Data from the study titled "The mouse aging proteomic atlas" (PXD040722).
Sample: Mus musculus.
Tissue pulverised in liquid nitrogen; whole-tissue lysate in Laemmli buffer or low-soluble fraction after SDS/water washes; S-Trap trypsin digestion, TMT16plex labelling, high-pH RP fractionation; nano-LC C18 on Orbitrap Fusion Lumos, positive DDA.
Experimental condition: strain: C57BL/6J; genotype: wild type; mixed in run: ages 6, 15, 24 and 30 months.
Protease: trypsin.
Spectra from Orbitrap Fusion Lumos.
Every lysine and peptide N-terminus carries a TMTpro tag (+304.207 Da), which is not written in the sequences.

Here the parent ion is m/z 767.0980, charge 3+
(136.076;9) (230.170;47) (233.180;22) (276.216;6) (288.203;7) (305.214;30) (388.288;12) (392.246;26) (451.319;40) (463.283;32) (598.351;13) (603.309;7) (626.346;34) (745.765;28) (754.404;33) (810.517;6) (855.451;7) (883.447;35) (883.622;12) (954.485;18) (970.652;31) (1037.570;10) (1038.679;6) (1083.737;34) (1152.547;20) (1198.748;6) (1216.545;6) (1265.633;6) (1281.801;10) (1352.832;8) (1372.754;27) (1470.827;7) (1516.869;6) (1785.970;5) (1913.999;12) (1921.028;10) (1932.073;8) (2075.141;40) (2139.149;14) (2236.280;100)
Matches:
- SAYQEAM[+15.9949]DISKK: 99%
Molecular formula: C82[13C]21H170N18[15N]6O31S
Cleavages seen: 10 of 11
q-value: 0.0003
Protein match: 14-3-3 protein sigma (Sfn, O70456)
Location: 149-160
Species: Mus musculus
Residues the ladder does not order: M7-D8
Ions assigned: 136.076 [imm Y]; 305.214 [tag ion]; 392.246 [b1]; 451.319 [y1]; 463.283 [b2]; 598.351 [a3]; 626.346 [b3]; 745.765 [p-CH4SO³⁺]; 754.404 [b4]; 855.451 [a5]; 883.447 [b5]; 883.622 [y2]; 954.485 [b6]; 970.652 [y3]; 1083.737 [y4]; 1152.547 [b8-CH4SO]; 1216.545 [b8]; 1265.633 [b9-CH4SO]; 1281.801 [y6-CH4SO]; 1352.832 [y7-CH4SO]